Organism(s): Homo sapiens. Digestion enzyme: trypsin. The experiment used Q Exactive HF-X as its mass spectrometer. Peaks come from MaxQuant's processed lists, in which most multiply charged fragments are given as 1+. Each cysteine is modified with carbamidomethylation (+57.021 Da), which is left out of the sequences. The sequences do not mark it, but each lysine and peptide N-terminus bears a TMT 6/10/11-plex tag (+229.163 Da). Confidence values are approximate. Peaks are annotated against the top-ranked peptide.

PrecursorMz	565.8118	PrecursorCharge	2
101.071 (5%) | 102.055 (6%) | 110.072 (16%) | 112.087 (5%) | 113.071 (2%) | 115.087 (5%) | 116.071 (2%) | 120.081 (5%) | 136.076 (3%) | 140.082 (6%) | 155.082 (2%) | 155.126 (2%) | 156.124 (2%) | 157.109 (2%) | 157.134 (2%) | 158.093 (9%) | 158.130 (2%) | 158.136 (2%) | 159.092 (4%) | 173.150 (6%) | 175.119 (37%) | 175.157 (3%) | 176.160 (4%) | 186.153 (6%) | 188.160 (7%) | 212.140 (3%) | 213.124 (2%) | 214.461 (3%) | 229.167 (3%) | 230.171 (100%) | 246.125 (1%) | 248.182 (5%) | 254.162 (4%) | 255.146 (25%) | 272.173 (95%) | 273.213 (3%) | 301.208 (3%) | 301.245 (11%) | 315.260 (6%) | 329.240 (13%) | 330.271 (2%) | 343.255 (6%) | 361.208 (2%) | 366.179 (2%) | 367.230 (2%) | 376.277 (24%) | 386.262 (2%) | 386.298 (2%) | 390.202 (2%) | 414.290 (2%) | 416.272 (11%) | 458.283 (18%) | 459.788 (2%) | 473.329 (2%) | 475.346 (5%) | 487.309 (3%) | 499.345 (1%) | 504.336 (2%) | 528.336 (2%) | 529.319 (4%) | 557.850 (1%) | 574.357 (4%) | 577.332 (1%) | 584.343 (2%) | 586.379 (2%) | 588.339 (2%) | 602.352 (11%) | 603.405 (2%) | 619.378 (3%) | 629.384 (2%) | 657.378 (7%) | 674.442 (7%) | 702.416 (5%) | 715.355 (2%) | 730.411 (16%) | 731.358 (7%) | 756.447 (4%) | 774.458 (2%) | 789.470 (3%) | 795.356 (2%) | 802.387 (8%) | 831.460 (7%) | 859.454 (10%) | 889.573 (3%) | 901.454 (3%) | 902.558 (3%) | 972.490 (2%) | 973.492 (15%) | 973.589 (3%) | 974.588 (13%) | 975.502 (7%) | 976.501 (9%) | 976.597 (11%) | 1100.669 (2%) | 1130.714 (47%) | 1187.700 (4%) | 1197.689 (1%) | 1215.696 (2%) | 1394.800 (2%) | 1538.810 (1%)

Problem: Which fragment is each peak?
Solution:
| m/z | ion |
|---|---|
| 175.12 | y1 |
| 272.17 | y2 |
| 715.36 | y5 |
| 802.39 | y6 |
| 329.24 | b1 |
| 416.27 | b2 |
| 602.35 | b3 |
| 730.41 | b4 |
| 859.45 | b5 |
| 157.11 | y1-H2O |
| 158.09 | y1-NH3 |
| 254.16 | y2-H2O |
| 255.15 | y2-NH3 |
| 584.34 | b3-H2O |
| 301.25 | a1 |
| 574.36 | a3 |
| 702.42 | a4 |
| 831.46 | a5 |
| 101.07 | Imm-Q |
| 102.06 | Imm-E |
| 112.09 | Imm-R-NH3 |
| 159.09 | Imm-W |
| 230.17 | cleaved tag |

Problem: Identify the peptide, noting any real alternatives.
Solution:
1. VSWQEPR - 0.95

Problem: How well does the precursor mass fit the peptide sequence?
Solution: That is an error of +0.7 ppm, since the calculated m/z is 565.8114.

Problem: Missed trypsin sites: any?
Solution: No missed cleavages.

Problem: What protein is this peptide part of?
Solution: Integrin beta-4 (ITGB4, P16144), residues 1546 to 1552.

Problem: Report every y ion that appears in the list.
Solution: y1, y2, y5 and y6.